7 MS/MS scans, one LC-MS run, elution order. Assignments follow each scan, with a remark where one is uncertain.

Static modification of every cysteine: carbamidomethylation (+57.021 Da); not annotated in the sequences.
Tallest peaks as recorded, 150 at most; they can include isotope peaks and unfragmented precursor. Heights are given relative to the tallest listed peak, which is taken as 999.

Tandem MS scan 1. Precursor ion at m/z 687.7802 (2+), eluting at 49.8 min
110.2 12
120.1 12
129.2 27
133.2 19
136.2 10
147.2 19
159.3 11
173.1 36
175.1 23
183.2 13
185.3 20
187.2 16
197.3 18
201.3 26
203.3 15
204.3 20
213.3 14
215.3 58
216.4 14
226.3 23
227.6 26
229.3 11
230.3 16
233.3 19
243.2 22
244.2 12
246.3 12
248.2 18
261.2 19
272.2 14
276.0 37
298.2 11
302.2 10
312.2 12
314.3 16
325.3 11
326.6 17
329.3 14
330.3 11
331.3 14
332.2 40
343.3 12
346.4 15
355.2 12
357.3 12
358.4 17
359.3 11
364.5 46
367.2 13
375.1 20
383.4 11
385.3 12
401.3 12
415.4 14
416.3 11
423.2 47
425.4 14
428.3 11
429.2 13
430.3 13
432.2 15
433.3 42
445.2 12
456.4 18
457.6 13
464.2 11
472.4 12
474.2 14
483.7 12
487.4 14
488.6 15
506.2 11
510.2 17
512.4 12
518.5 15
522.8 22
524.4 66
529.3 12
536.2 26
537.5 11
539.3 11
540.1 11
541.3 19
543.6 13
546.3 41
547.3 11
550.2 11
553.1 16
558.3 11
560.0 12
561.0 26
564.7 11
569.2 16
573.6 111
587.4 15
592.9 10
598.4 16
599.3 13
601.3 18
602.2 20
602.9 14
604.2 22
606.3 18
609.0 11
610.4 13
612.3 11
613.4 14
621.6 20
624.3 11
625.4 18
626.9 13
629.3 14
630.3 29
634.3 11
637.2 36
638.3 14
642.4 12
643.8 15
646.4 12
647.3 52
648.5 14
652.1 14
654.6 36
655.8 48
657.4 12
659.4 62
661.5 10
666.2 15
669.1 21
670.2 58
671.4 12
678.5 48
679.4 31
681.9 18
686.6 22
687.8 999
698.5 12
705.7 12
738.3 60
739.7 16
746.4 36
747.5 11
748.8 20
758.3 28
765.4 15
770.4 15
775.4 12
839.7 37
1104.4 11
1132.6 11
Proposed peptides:
1. N(deam)CM(ox)LTTLCCGK 0.99
Modifications: deamidation on N1 and oxidation on M3; Precursor error: +0.8 ppm; Bond coverage: 7 of 10; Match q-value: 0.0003; From protein: Rhodopsin (Rho, P15409); Organism: Mus musculus; Observed mass: 1373.546 Da
Explained peaks: y1 at 147.2, y2 at 204.3, y4 at 524.4, y6 at 738.3, b2 at 276.0, b3 at 423.2, b4 at 536.2, prec-H2O++ at 678.5

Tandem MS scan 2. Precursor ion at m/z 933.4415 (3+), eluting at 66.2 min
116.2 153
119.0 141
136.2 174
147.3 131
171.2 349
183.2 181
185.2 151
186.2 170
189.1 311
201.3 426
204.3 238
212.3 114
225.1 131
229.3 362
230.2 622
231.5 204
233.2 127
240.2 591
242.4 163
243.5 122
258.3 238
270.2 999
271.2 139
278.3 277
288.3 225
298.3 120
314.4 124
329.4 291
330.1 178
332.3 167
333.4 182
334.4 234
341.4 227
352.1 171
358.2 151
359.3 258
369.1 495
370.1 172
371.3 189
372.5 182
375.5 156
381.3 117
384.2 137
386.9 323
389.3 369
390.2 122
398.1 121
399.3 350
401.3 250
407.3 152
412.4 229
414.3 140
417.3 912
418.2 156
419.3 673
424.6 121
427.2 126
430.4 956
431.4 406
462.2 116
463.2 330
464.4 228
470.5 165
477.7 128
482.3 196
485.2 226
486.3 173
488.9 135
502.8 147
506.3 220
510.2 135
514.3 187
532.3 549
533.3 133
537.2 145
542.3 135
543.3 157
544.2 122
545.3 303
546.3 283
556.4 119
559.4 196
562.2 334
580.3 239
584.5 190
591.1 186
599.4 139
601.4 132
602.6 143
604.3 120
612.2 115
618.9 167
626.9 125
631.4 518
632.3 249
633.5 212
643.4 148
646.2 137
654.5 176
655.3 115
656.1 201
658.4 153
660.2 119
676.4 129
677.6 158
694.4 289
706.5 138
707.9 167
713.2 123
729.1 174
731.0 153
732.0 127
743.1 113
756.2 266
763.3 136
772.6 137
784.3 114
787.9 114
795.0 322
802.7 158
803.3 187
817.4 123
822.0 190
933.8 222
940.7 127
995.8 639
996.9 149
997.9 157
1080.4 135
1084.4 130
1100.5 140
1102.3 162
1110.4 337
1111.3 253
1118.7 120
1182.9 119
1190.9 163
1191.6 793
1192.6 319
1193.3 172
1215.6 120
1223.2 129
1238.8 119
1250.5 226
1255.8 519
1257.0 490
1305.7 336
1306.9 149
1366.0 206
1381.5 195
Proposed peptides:
1. STVEYNIFEGM(ox)ECHGSPLVVISQGK as its M+1 isotope 0.65
2. STVEYN(deam)IFEGM(ox)ECHGSPLVVISQGK 0.15
Either deamidation, or the instrument picked a heavier isotope.
From protein: Dihydropyrimidinase-related protein 1 (Crmp1, P97427); Organism: Mus musculus; Observed mass: 2797.303 Da (M+1 peak)
Explained peaks for the leading candidate: y1 at 147.3, y2 at 204.3, y3 at 332.3, y4 at 419.3, y5 at 532.3, y6 at 631.4, y9 at 940.7, y18++ at 995.8, y22++ at 1255.8, b2 at 189.1, b4 at 417.3, b5 at 580.3, b6 at 694.4, b3-H2O at 270.2, b4-H2O at 399.3, y5-H2O or y10++ at 514.3, imm. Y at 136.2, b4 iso1 at 418.2, y5 iso1 at 533.3, y6 iso1 at 632.3

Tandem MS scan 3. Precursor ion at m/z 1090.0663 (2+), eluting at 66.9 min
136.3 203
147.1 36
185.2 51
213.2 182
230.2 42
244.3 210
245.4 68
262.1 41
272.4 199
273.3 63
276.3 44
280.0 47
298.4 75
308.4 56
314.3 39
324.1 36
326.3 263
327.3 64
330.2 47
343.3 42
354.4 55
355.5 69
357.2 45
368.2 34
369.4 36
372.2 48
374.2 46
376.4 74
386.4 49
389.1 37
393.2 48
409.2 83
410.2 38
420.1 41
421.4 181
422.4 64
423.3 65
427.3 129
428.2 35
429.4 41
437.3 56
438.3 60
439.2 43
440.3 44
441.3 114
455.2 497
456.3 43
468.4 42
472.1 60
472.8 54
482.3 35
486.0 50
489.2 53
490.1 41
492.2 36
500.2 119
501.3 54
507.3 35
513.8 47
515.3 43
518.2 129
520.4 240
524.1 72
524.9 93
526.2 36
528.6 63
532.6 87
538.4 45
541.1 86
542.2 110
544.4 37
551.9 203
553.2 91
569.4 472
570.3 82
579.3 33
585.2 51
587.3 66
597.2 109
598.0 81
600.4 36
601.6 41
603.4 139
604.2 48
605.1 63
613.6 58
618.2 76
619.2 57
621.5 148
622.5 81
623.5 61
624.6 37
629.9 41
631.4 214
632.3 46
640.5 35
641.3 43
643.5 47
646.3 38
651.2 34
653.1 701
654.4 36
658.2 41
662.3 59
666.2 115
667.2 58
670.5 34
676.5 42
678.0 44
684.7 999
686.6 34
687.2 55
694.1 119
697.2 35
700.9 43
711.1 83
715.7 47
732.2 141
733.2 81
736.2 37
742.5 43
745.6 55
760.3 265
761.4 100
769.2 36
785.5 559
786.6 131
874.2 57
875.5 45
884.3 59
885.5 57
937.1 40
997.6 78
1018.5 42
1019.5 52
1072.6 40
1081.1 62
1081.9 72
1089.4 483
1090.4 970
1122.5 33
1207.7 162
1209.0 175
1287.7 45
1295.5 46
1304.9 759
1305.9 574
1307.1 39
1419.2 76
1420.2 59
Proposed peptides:
1. AAYPDLEN(deam)PPLIVTPSQQPK 0.95
Modifications: deamidation on N8; Precursor error: -1.3 ppm; Bond coverage: 12 of 19; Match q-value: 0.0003; From protein: Arginine--tRNA ligase, cytoplasmic (Rars1, Q9D0I9); Organism: Mus musculus; Observed mass: 2178.118 Da
Explained peaks: y1 at 147.1, y2 at 244.3, y3 at 372.2, y5 at 587.3, y6 at 684.7, y7 at 785.5, y9 at 997.6, y11 at 1207.7, y12 at 1304.9, y12++ at 653.1, b5 at 518.2, b6 at 631.4, b7 at 760.3, b8 at 875.5, y5-H2O at 569.4, b7-H2O at 742.5, a6 at 603.4, b5-H2O or y4 at 500.2, imm. Y at 136.3, y5-H2O iso1 at 570.3, b6 iso1 at 632.3, b7 iso1 at 761.4, y7 iso1 at 786.6, y12 iso1 at 1305.9

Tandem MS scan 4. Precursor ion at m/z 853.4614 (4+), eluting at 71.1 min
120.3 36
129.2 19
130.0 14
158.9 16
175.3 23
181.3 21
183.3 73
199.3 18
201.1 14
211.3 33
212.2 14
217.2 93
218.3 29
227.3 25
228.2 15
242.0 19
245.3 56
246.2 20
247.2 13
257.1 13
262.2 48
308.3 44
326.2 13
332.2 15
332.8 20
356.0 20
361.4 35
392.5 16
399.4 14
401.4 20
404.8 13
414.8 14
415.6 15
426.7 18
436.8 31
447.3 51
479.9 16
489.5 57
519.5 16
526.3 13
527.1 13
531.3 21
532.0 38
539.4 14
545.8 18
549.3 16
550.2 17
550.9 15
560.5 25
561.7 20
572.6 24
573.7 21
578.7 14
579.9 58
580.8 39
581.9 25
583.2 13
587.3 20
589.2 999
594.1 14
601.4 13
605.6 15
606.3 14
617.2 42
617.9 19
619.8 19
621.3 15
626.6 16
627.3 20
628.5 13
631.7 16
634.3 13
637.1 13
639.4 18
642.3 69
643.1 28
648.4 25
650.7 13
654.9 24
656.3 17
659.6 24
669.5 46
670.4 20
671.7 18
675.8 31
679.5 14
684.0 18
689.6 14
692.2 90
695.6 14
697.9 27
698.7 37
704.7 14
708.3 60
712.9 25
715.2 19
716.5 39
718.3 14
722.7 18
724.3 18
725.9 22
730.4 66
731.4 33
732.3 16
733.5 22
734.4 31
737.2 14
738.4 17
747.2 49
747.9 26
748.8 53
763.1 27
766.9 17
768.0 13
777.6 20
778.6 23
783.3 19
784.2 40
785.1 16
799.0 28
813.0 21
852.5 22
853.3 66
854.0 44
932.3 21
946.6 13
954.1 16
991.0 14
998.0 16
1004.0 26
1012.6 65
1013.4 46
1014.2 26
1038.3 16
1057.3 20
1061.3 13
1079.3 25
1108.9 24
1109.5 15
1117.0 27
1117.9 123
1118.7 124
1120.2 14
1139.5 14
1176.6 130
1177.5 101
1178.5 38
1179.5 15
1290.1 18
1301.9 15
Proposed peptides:
1. KLPPLPSLTSQPHQ(deam)VLASEPIPFSDLQQVSR 0.40
2. KLPPLPSLTSQPHQVLASEPIPFSDLQQVSR as its M+1 isotope 0.40
3. KLPPLPSLTSQ(deam)PHQVLASEPIPFSDLQQVSR 0.10
From protein: Ragulator complex protein LAMTOR1 (Lamtor1, Q9CQ22); Organism: Mus musculus; Observed mass: 3409.816 Da
Explained peaks for the leading candidate: y2 at 262.2, y5 at 617.2, y6 at 730.4, y10 at 1176.6, y10++ at 589.2, b7 at 733.5, b15++ at 813.0, b21++ at 1117.9, y6 iso1 at 731.4, y10 iso1 at 1177.5

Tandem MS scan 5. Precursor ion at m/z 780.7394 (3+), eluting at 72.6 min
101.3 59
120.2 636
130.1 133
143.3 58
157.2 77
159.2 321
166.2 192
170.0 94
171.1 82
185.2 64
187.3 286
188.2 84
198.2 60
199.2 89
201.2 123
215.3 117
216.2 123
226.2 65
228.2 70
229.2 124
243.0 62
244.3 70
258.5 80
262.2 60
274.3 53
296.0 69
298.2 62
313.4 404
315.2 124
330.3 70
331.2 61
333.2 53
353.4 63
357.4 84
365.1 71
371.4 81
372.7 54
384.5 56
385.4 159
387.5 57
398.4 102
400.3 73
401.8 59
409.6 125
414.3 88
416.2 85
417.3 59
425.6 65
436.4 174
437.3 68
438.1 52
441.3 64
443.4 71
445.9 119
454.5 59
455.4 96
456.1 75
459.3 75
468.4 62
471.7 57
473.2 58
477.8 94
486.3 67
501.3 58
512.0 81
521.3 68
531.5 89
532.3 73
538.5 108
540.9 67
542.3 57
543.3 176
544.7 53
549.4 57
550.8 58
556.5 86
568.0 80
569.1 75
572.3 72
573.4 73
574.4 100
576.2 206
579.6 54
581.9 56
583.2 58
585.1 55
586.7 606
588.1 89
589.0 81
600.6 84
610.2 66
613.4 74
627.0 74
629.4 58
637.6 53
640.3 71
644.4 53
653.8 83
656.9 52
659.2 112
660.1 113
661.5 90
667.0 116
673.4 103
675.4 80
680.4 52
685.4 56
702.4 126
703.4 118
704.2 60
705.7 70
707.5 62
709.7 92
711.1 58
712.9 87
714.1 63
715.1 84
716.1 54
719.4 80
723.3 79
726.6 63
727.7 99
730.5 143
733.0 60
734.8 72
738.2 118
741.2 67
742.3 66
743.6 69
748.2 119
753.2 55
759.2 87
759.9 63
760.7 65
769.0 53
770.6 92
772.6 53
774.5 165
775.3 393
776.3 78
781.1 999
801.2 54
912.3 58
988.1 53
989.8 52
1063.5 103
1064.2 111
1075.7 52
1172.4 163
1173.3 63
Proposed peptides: no peptide assigned
Observed mass: 2339.196 Da

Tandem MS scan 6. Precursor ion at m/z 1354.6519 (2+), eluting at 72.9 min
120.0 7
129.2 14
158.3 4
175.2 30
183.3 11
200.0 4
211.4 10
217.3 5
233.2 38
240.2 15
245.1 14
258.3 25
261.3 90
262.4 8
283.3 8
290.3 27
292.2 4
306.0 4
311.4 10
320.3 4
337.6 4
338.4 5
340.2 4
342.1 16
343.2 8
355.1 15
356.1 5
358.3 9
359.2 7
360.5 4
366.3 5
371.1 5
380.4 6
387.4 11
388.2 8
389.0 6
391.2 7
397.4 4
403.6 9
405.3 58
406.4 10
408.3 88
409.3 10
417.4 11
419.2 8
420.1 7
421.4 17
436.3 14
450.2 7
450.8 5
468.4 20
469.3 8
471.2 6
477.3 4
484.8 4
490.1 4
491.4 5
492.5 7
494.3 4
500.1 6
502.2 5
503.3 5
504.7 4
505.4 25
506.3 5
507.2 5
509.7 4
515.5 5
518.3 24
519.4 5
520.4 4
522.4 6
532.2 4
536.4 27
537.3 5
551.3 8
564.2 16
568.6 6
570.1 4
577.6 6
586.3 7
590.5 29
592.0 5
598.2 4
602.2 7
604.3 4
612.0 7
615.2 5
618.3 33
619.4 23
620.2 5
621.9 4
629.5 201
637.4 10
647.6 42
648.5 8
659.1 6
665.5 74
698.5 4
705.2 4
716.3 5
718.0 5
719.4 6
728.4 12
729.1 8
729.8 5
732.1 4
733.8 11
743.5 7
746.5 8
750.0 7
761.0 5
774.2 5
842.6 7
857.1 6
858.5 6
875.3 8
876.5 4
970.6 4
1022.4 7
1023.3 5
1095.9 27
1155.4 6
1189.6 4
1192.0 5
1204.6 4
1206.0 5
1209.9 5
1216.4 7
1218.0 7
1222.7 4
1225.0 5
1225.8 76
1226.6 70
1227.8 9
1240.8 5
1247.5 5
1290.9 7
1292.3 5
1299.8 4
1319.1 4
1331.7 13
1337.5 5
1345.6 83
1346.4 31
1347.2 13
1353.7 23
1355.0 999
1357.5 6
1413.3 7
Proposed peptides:
1. EKPYFPIPEDCTFIQNVPLEDR as its M+1 isotope 0.80
2. EKPYFPIPEDCTFIQ(deam)NVPLEDR 0.05
Either deamidation, or the instrument picked a heavier isotope.
From protein: Heterogeneous nuclear ribonucleoprotein U (Hnrnpu, Q8VEK3); Organism: Mus musculus; Observed mass: 2707.289 Da (M+1 peak)
Explained peaks for the leading candidate: y1 at 175.2, y2 at 290.3, y5 at 629.5, y7 at 842.6, y8 at 970.6, y11 at 1331.7, y18++ at 1095.9, y20++ at 1225.8, b2 at 258.3, b4 at 518.3, b5 at 665.5, b2-H2O at 240.2, b3-NH3 at 338.4, b5-H2O at 647.6, b7-NH3 at 858.5, prec-H2O++ at 1345.6, b4 iso1 at 519.4, b5-H2O iso1 at 648.5

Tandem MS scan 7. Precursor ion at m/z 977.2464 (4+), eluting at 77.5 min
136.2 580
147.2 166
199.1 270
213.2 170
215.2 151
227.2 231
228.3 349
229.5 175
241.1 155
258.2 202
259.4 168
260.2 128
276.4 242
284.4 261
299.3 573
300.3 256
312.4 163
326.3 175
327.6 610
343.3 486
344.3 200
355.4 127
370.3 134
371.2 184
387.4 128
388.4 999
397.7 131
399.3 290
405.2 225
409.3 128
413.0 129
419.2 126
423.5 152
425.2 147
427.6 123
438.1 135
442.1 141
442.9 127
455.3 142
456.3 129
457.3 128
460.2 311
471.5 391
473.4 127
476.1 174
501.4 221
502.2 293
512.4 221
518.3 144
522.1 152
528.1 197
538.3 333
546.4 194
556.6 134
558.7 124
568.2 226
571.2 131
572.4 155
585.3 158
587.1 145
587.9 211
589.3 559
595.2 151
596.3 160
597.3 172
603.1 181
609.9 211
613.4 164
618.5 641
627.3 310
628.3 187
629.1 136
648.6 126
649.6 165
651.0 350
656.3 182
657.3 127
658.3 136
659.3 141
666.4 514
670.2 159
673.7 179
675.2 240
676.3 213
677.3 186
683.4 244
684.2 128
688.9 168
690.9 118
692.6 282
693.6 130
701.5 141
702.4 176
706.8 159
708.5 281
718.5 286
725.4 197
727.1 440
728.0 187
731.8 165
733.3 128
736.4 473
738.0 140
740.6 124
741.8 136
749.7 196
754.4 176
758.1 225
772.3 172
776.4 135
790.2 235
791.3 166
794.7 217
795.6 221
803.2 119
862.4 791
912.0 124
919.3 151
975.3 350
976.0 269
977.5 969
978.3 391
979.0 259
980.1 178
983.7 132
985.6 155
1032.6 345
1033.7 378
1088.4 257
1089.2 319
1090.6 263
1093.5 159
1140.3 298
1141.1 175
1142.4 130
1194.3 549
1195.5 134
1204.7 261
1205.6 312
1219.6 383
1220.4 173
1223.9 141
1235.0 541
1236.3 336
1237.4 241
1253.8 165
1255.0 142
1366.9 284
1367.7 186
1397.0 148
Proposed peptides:
1. YYPTAEEVYGPEVETIVQEEDTQPLTEPIIKPVK as its M+1 isotope 0.85
Modifications: none; Bond coverage: 10 of 33; From protein: 116 kDa U5 small nuclear ribonucleoprotein component (Eftud2, O08810); Organism: Mus musculus; Observed mass: 3904.956 Da (M+1 peak)
Explained peaks: y1 at 147.2, y3 at 343.3, y4 at 471.5, y7 at 794.7, y11 at 1235.0, y18++ at 1032.6, y19++ at 1089.2, y22++ at 1253.8, y24++ at 1366.9, b6 at 725.4, y2-H2O at 228.3, a2 at 299.3, imm. Y at 136.2

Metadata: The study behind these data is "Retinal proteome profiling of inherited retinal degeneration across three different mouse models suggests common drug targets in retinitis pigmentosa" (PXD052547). The sample was sourced from Mus musculus. The sample: material: retina; genotype: RhoP23H/WT heterozygous; health: retinitis pigmentosa model (autosomal dominant). The sample was digested using trypsin. Instrument: Orbitrap Fusion Lumos (fragmentation by HCD). Low-resolution MS/MS; allow 0.5 m/z on fragment masses.